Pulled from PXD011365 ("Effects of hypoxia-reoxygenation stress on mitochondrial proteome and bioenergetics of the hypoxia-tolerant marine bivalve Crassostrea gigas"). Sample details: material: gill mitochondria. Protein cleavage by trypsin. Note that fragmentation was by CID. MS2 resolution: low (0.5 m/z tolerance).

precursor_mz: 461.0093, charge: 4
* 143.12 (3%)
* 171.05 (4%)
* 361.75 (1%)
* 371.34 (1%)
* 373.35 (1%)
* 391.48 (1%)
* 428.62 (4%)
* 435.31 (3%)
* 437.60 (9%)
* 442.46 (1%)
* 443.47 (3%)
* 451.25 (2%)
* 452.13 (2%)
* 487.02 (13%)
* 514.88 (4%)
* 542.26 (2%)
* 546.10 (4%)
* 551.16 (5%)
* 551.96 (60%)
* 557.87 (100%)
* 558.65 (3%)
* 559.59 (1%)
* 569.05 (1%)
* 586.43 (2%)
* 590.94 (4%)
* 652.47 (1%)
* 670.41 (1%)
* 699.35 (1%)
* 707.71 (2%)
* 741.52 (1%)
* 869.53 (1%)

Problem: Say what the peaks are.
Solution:
437.60  y9^2
487.02  y10^2 +V
551.16  y11^2 +Q
586.43  y12^2 +A
707.71  y14^2 +IE
514.88  y15^3 +K
557.87  y16^3 +E
590.94  y17^3 +V
171.05  b2 +AV
435.31  b8^2
443.47  y5-NH3
551.96  y16-H2O^3
143.12  a2

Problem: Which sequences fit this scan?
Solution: AVEKIEAQVQDAVGKGAK - confident

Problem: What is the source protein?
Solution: Succinate-semialdehyde dehydrogenase, mitochondrial (CGI_10008392, K1PV02), residues 374 to 391; number of other genes with the same peptide: 3.

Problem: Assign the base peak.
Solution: Identity of m/z 557.87: y16^3 - the last 16 residues (EKIEAQVQDAVGKGAK), charge 3+.

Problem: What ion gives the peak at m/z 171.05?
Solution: m/z 171.05 is due to b2, that is, the first 2 residues (AV), charge 1+.